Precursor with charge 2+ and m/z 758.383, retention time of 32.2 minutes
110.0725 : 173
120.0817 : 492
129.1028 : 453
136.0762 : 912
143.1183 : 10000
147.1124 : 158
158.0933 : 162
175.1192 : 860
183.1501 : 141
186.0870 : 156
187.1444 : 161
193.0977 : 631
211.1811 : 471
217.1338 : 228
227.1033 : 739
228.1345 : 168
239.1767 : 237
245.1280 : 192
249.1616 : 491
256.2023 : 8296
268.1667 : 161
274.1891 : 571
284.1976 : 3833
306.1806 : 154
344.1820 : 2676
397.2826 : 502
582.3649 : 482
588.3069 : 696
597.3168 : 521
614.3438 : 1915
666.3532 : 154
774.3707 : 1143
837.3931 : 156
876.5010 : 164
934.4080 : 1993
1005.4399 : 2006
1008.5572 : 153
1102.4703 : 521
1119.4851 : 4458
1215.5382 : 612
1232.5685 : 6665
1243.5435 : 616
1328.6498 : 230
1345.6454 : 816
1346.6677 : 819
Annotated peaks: 175.1192 (y1 +R); 274.1891 (y2 +V); 614.3438 (y5 +PGW); 774.3707 (y6 +C[Carbamidomethyl]); 934.4080 (y7 +C[Carbamidomethyl]); 1005.4399 (y8 +A); 1119.4851 (y9 +N); 1232.5685 (y10 +L); 1345.6454 (y11 +L); 284.1976 (b2 +[Carbamidomethyl]-IL); 397.2826 (b3 +L); 582.3649 (b5 +NA); 158.0933 (y1-17); 597.3168 (y5-17); 1102.4703 (y9-17); 1215.5382 (y10-17); 143.1183 (a1); 256.2023 (a2); 186.0870 (int NA); 228.1345 (int LN)
Best match: [Carbamidomethyl]-ILLNAC[Carbamidomethyl]C[Carbamidomethyl]PGWVR
Match probability: 80%
Measured neutral mass: 1514.751 Da

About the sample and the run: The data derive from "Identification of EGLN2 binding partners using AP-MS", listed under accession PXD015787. Biological source: Homo sapiens. Sample conditions: material: cell lysate GST pull-down; extract: GST affinity purification, tryptic peptides. Protease for the digest: trypsin. Acquired on Q Exactive with HCD.